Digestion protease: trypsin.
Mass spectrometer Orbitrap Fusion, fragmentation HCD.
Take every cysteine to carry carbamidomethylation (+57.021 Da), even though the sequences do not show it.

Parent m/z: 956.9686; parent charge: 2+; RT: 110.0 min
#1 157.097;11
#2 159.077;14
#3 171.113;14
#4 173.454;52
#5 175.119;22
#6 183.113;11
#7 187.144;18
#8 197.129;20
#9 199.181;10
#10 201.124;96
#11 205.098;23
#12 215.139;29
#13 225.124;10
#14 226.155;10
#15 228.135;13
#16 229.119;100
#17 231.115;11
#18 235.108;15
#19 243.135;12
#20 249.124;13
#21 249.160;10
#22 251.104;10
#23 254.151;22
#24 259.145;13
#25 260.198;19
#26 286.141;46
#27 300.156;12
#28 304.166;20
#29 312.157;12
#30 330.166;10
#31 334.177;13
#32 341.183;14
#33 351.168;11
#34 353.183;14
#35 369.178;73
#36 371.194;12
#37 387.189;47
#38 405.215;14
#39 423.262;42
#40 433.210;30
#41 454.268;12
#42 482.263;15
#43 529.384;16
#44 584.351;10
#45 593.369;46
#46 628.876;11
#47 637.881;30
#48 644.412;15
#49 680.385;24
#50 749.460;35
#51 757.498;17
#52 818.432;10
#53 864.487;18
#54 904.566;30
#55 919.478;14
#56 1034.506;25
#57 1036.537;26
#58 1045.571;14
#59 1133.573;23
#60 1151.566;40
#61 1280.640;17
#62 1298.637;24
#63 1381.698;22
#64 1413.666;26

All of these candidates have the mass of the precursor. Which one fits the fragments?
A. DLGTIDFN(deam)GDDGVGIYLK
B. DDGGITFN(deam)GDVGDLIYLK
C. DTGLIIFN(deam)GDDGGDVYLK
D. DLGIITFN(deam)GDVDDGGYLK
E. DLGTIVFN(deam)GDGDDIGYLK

A: DLGTIDFN(deam)GDDGVGIYLK. Count of matched b and y ions: 12 for A, 2 for B, 4 for C, 4 for D and 7 for E.

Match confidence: very strong, 99%
Matched peaks:
- 229.119: b_2+
- 201.124: a_2+
- 369.178: b_4-H2O+
- 387.189: b_4+
- 286.141: b_3+
- 593.369: y_5+
- 423.262: y_3+
- 1151.566: y_11+
- 749.460: y_7+
- 215.139: int(TI)
- 1413.666: y_13+
- 1036.537: y_10+
- 1298.637: y_12+
- 197.129: int(TI-H2O)
- 260.198: y_2+
- 864.487: y_8+
- 187.144: int(TI-CO)
- 482.263: b_5-H2O+
- 171.113: int(LG)
- 159.077: int(GT)
- 334.177: int(GIY)
- 312.157: int(TID-H2O)
- 157.097: int(GV)
- 330.166: int(TID)